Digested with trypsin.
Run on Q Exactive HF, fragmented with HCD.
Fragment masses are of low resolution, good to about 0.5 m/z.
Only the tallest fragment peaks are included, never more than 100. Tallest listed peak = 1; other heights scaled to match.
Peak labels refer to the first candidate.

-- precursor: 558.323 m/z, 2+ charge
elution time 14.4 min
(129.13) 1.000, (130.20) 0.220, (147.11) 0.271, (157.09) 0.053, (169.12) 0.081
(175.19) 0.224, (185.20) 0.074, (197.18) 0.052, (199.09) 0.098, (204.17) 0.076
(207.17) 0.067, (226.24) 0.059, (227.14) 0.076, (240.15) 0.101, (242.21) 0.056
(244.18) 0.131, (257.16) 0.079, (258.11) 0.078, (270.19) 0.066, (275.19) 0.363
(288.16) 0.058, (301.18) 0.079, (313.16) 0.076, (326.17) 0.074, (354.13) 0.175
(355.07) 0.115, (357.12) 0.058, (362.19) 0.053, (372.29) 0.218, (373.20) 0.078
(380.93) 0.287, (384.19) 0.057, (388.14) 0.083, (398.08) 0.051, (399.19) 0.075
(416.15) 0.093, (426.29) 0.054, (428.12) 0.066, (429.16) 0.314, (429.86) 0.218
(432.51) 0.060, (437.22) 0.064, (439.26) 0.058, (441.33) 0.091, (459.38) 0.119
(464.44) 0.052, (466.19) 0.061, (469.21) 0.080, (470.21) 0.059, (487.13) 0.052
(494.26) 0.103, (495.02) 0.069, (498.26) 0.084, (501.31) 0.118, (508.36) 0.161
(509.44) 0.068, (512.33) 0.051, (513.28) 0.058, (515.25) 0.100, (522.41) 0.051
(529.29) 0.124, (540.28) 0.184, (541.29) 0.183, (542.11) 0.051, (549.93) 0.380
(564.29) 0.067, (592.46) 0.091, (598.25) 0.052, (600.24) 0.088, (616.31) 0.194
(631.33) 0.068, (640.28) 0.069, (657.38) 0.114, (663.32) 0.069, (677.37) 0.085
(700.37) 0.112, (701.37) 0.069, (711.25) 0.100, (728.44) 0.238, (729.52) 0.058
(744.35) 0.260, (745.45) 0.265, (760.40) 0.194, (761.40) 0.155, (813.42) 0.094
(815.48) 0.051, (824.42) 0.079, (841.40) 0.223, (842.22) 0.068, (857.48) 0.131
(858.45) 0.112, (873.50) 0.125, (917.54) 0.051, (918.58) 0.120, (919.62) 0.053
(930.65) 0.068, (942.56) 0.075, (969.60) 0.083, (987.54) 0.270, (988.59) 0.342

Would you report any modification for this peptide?
None to report.

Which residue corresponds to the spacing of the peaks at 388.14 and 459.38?
Difference 71.24, in line with alanine (A) (residue mass 71.04).

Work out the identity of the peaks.
147.11: y1
275.19: y2
388.14: y3
459.38: y4
745.45: y7
429.86: y8(2+)
987.54: y9
494.26: y9(2+)
529.29: b6
657.38: b7
841.40: b9
257.16: y2-H2O
441.33: y4-H2O
240.15: b3-H2O
640.28: b7-NH3
824.42: b9-NH3
700.37: a8
129.13: b2 or y1-H2O
728.44: b8 or y7-NH3
969.60: b10 or y9-H2O
842.22: b9 M+1

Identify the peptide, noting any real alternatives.
GAEITGKAIQK (firm, 98%)